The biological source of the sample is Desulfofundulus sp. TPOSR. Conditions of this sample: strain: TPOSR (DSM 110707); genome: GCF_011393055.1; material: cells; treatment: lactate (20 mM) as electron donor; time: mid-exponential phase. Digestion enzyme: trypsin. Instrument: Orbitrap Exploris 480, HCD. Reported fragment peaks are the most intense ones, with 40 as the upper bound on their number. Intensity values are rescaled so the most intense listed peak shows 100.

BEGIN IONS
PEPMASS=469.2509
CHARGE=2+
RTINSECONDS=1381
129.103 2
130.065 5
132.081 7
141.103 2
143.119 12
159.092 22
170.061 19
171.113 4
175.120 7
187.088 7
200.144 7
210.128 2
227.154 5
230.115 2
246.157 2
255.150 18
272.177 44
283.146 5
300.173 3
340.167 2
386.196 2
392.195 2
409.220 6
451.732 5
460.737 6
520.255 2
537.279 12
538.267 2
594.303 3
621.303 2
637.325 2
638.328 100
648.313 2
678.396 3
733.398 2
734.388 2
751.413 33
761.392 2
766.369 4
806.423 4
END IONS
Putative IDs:
  WITQYAR, 0.99
PTMs: none
Chemical formula: C44H64N12O11
Theoretical neutral mass: 936.4818 Da
Precursor error: +5.9 ppm
Neutral mass: 936.487 Da
Ions assigned: 159.092: imm. W, 175.120: y1, 230.115: int(TQ), 246.157: y2, 272.177: a2, 300.173: b2, 392.195: y3-NH3, 409.220: y3, 460.737: precursor-NH3^2, 520.255: y4-NH3, 537.279: y4, 621.303: y5-NH3, 638.328: y5, 733.398: y6-H2O, 734.388: y6-NH3, 751.413: y6